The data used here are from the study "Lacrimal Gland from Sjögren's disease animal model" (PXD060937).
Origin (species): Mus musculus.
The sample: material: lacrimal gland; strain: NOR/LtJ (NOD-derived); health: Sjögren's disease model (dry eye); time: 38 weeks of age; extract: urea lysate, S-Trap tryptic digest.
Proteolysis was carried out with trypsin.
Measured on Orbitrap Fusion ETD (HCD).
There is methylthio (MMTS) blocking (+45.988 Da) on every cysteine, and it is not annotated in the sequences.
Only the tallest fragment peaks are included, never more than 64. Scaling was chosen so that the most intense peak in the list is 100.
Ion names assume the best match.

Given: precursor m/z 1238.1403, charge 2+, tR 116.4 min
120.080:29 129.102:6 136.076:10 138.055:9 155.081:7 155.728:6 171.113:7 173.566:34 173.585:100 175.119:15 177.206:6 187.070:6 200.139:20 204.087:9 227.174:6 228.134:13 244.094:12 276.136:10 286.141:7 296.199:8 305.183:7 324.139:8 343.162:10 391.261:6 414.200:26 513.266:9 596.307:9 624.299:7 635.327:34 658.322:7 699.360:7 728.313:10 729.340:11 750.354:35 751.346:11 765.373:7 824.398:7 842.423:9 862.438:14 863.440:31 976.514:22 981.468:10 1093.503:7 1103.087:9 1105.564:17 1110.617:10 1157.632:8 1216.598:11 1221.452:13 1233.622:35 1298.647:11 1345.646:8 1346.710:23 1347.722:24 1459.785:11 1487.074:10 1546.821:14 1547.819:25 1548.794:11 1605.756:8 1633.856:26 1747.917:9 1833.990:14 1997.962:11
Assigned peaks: y1 +R = 175.119 | y5 = 635.327 | y6 +D = 750.354 | y7 +L = 863.440 | y8 +I = 976.514 | y9 +E = 1105.564 | y10 +Q = 1233.622 | y11 +I = 1346.710 | y12 +L = 1459.785 | y13 +S = 1546.821 | y14 +S = 1633.856 | y16 +SL = 1833.990 | b2 +AV = 171.113 | b4 +QD = 414.200 | b5 +V = 513.266 | b7 +ES = 729.340 | b8 +L = 842.423 | y10-17 = 1216.598 | b6-18 = 624.299 | internal VQ-28 = 200.139 | internal LI = 227.174 | internal VQ = 228.134 | internal QD = 244.094 | internal VQD = 343.162 | immonium F = 120.080 | y11 13C = 1347.722 | y13 13C = 1547.819
Best hit: AVQDVESLSSLIQEILDFNQAR
Estimated confidence: 99%
Mods: none; Chemical formula: C107H175N29O38; Precursor error: +0.3 ppm; Share of listed intensity explained: 53%; Bond coverage: 16 of 21; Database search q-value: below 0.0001; Protein match: E3 ubiquitin-protein ligase RNF14 (Rnf14, Q9JI90); Location: 188-209; Observed mass: 2474.266 Da